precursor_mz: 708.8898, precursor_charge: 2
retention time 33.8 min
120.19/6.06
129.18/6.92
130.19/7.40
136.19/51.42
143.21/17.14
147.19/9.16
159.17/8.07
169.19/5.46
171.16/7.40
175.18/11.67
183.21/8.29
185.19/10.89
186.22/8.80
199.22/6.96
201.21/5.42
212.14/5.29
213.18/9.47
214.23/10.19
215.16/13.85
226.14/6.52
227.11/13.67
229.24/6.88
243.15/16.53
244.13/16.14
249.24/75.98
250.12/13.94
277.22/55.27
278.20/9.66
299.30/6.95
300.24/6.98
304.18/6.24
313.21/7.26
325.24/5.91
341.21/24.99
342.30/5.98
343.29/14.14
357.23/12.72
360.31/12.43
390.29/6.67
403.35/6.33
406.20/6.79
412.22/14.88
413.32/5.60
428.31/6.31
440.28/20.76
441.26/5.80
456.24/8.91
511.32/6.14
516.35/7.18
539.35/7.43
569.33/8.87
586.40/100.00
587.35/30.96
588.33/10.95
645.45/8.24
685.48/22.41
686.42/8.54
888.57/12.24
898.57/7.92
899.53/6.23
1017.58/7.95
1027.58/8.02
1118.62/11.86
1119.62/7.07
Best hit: IYLENVVPENVK
Confidence: 99%
Calculated mass: 1415.7660 Da
Mass error: -0.7 ppm
Matched intensity: 49%
Protein's organism: Apis mellifera
Measured neutral mass: 1415.765 Da
Order not shown by the fragments: I1-Y2, N5-V6, P8-E9, N10-V11
Ion assignments: {"129.18": "y_1-H2O+", "130.19": "y_1-NH3+", "136.19": "immonium Y", "147.19": "y_1+", "229.24": "y_2-NH3+", "249.24": "a_2+", "277.22": "b_2+", "343.29": "y_3-NH3+ or y_6++", "360.31": "y_3+", "390.29": "b_3+", "569.33": "y_5-NH3+", "586.40": "y_5+", "587.35": "y_5+ isotope", "685.48": "y_6+", "686.42": "y_6+ isotope", "898.57": "y_8+", "1027.58": "y_9+"}

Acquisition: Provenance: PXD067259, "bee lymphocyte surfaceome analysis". Species: Apis mellifera. Experimental condition: material: hemocytes; extract: cell-surface tryptic shaving peptides. Digestion: trypsin. Tandem mass spectra were obtained on Orbitrap Exploris 240 by means of HCD fragmentation. Fragment m/z values are accurate only to about 0.5.